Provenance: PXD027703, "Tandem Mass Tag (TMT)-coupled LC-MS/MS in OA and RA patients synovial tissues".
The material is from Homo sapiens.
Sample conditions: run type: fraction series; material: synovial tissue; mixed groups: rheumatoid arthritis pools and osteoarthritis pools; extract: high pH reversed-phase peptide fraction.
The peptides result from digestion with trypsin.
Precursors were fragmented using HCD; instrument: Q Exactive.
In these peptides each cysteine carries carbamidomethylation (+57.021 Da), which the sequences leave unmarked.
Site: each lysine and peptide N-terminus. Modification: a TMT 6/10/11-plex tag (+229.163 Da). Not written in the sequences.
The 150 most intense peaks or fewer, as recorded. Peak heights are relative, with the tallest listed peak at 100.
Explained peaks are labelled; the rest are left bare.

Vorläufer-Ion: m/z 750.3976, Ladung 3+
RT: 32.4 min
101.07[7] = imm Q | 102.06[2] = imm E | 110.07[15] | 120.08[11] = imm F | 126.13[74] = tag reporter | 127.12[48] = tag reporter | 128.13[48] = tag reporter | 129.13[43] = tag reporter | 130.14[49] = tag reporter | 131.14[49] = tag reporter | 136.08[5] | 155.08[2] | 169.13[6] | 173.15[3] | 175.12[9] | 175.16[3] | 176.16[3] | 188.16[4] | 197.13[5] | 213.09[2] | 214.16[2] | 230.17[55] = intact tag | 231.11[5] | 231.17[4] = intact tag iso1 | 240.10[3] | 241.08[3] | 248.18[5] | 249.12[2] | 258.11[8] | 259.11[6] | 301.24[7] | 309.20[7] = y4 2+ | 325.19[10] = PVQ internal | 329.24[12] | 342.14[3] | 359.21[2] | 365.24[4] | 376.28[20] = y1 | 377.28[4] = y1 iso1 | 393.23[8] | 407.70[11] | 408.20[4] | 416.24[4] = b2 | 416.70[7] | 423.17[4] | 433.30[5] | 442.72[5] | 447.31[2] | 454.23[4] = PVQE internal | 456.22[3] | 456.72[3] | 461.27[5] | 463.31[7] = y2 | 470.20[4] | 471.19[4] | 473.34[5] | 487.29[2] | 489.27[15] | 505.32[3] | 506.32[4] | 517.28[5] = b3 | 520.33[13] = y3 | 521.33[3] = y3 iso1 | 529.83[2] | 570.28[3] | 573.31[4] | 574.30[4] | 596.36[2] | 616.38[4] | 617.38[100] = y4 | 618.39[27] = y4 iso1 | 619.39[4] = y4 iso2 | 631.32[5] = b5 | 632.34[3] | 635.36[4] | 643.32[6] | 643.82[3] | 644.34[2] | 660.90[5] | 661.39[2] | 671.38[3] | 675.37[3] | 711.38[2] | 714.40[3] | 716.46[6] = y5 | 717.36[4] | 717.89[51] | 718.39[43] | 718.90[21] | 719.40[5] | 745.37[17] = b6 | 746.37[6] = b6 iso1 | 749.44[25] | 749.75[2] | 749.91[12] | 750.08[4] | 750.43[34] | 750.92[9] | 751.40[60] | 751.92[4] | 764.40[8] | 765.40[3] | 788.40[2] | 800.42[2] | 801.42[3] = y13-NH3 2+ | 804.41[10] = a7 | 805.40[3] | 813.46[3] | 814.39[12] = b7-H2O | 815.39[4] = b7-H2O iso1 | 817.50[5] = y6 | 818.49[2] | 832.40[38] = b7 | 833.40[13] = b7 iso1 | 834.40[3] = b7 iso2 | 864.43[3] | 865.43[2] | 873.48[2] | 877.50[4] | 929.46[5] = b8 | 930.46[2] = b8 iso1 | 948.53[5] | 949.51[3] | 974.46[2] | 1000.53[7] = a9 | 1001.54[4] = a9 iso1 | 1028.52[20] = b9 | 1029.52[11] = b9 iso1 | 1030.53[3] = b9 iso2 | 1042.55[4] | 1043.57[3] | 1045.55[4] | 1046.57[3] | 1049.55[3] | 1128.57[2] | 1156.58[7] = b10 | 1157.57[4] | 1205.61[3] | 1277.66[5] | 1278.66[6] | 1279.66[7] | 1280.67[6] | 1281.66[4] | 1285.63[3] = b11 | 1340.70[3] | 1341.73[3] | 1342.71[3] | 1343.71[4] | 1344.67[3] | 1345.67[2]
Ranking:
* GETGGNSPVQEFTVPGSK, 99%
Mods: only the fixed ones
Elemental formula: C92[13C]8H159N23[15N]2O33
Calculated mass: 2248.1741 Da
Explained intensity: 54%
Cleavages seen: 15 of 17
Organism: Homo sapiens
Termini: one end was not made by the enzyme
Order not fixed by the main ion series: G1-E2